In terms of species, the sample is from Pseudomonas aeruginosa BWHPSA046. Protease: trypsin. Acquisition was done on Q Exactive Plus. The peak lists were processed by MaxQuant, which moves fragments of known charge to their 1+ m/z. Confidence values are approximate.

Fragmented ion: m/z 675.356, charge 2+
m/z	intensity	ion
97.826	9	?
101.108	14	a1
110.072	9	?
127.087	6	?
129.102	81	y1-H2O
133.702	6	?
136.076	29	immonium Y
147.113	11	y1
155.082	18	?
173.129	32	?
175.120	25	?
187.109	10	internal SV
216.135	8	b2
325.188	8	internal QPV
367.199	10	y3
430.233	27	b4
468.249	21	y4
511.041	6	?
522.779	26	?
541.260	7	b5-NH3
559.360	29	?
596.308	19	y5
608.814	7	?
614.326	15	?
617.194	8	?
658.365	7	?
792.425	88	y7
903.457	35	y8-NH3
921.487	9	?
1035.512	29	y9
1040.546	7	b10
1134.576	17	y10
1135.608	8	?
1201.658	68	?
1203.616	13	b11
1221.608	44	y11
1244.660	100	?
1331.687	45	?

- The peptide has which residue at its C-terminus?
  K, that is, lysine.

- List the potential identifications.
    KSVDQPVQTGYK - 0.99